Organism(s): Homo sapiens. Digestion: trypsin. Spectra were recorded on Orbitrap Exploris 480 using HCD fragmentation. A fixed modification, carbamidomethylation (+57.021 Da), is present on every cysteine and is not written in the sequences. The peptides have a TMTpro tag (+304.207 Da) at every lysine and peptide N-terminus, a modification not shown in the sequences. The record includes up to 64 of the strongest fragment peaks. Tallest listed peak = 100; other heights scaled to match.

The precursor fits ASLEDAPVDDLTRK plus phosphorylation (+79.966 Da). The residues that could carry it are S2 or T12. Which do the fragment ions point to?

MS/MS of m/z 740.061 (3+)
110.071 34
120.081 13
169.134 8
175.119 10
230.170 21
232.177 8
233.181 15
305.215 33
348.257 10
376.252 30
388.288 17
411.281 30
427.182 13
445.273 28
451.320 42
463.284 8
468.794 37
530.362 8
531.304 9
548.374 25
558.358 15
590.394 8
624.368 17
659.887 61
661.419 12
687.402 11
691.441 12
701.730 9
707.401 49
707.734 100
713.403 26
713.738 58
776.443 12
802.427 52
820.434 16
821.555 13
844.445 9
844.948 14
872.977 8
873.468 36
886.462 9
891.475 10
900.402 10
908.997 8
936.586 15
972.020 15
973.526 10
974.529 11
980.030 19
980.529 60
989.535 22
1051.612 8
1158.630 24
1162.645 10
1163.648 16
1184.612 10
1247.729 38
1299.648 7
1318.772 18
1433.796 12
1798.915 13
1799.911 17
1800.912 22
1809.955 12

The site turns out to be S2: AS[+79.9663]LEDAPVDDLTRK. For y5++ at 468.794, y9++ at 659.887 and y8 at 1247.729, S2 gives a match and placement on T12 gives none.

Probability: 0.99
Peak assignments:
- 305.22: intact tag
- 348.26: a1
- 376.25: b1
- 411.28: y4++
- 427.18: int PVDD
- 445.27: b2-H3PO4
- 451.32: y1
- 468.79: y5++
- 558.36: b3-H3PO4
- 590.39: y2-NH3
- 624.37: y8++
- 659.89: y9++
- 687.40: b4-H3PO4
- 691.44: y3-NH3
- 707.40: p-H3PO4+++
- 707.73: p-H3PO4+++ iso1
- 802.43: b5-H3PO4
- 821.56: y4
- 872.98: y13-H3PO4++
- 873.47: b6-H3PO4
- 900.40: b5
- 936.59: y5
- 1051.61: y6
- 1184.61: b9-H3PO4
- 1247.73: y8
- 1299.65: b10-H3PO4
- 1318.77: y9
- 1433.80: y10